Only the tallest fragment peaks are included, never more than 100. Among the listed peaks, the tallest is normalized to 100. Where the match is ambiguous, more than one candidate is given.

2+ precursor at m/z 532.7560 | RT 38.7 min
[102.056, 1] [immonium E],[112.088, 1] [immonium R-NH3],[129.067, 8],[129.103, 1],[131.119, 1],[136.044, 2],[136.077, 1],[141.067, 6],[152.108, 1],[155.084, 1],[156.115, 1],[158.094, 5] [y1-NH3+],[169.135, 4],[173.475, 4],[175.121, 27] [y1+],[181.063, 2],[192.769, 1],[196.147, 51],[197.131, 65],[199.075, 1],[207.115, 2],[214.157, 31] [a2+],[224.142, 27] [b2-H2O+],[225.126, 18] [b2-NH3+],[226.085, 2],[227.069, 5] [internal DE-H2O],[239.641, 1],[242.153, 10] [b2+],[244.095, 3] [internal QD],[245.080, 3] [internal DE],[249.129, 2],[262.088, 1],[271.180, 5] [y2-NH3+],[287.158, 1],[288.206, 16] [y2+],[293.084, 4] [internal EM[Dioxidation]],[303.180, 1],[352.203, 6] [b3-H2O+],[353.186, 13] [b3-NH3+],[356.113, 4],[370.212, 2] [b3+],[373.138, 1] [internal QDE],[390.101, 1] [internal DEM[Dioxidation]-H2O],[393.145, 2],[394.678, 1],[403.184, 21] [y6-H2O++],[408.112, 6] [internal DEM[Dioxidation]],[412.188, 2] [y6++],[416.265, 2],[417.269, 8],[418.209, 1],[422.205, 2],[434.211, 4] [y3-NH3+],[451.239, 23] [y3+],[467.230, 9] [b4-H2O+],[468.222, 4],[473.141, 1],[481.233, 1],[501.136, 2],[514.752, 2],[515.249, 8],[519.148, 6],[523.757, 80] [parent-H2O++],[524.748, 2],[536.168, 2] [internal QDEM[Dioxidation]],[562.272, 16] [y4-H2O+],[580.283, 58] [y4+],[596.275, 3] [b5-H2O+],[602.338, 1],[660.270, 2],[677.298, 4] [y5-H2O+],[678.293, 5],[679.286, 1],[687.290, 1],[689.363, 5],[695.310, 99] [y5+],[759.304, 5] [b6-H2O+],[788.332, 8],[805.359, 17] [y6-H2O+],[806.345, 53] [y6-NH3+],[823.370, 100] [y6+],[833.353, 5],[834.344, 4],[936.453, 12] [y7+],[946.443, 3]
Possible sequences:
* QLQDEM[Dioxidation]LR [0.90]
Calculated mass: 1063.4968 Da | Mass error: +0.6 ppm | Share of listed intensity explained: 74%

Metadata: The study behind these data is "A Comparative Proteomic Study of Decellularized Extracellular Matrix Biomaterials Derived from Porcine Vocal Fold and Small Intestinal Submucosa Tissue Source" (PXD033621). Source organism: Sus scrofa. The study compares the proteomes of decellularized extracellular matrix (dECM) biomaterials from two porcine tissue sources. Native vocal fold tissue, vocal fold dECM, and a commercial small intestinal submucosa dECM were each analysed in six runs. Recorded for this sample: material: small intestinal submucosa; treatment: decellularized (commercial). Protease for the digest: trypsin. Note that the instrument was Orbitrap Fusion.